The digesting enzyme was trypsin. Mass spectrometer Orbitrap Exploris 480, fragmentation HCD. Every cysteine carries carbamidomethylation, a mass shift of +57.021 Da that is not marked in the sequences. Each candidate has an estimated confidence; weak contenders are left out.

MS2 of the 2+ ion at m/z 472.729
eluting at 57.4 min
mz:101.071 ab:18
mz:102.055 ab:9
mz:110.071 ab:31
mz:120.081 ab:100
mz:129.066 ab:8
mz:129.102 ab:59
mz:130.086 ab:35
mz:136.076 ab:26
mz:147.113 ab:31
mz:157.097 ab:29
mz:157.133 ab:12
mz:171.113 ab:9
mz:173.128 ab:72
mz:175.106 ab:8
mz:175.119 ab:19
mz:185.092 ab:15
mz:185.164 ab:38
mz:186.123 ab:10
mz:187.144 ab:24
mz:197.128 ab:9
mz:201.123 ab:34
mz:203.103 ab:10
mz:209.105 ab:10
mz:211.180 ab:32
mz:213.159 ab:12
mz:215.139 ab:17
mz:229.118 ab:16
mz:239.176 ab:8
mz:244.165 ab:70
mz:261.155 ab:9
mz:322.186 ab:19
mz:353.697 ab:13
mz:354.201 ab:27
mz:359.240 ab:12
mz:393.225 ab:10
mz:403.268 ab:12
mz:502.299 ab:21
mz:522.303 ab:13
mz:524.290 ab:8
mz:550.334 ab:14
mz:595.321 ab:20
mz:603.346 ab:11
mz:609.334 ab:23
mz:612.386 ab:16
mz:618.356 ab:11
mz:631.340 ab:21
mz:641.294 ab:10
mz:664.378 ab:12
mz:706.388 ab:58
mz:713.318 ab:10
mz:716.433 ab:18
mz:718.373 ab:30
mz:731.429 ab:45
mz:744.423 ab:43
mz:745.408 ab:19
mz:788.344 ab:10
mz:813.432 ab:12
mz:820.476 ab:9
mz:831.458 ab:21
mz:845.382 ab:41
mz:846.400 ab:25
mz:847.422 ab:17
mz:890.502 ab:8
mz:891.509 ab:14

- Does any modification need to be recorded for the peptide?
  The answer is no.

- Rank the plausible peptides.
  VGFEYAMK
Reliability: 98%

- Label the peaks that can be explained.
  {"147.11": "y1", "641.29": "y5", "845.38": "y7", "157.10": "b2", "130.09": "y1-NH3", "129.10": "a2", "102.06": "immonium E", "120.08": "immonium F", "136.08": "immonium Y"}
Probable second peptide in the scan: TTALHAIPSYAIR (3+), giving y1 175.12, b2 203.10, y3 359.24, y4 522.30, b6 595.32, y5 609.33, y6 706.39